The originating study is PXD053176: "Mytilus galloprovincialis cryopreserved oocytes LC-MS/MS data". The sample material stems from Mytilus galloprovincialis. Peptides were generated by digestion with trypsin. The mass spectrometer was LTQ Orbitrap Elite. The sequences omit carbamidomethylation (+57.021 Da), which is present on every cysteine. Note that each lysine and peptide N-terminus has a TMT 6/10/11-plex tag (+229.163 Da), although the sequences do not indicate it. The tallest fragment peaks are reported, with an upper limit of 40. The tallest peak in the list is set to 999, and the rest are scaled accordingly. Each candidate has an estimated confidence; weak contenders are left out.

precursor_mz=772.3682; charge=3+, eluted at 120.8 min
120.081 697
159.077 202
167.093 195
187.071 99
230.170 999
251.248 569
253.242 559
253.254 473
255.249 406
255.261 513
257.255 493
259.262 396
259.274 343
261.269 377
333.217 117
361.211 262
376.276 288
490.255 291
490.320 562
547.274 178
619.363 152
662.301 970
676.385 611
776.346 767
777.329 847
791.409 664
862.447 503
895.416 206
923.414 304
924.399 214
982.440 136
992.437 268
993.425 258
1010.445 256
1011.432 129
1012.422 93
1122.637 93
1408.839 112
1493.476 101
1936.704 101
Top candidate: MEGDNFSLSGN(deam)AAN(deam)GENK (75%); or MEGDN(deam)FSLSGNAAN(deam)GENK (10%)
The doubt is over which residue is modified.
From protein: VWFD domain-containing protein (MGAL_10B092382A, A0A8B6HNF8)
Peak assignments under the best match:
376.276,y1
490.320,y2
619.363,y3
676.385,y4
791.409,y5
862.447,y6
361.211,b1
490.255,b2
547.274,b3
662.301,b4
776.346,b5
923.414,b6
1010.445,b7
992.437,b7-H2O
993.425,b7-NH3
333.217,a1
895.416,a6
159.077,EG-CO internal
187.071,EG internal
120.081,imm F
230.170,tag ion